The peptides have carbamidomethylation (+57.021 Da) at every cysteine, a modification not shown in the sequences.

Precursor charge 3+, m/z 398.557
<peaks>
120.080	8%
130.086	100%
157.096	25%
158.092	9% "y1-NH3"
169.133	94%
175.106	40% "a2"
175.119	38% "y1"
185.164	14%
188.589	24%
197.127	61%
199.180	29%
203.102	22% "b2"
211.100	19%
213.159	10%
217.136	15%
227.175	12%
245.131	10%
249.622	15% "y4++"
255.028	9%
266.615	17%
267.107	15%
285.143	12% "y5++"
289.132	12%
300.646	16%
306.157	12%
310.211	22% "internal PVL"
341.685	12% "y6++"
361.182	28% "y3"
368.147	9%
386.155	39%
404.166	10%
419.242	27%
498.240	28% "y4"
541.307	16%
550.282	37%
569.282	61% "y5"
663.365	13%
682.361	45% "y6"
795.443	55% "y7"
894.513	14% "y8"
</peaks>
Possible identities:
  TTPVLLAHGER: 99%
Formula: C52H88N16O16; Calculated monoisotopic mass: 1192.6564 Da; Protein match: 26S proteasome non-ATPase regulatory subunit 2 (Psmd2, Q8VDM4); Location: 869-879; Protein's organism: Mus musculus; Observed mass: 1192.649 Da; Order not fixed by the main ion series: G9-E10

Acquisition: Species of origin: Mus musculus. Conditions of this sample: material: male germ cells; fraction: fraction 2. Digestion: trypsin. These are HCD spectra acquired on Q Exactive HF.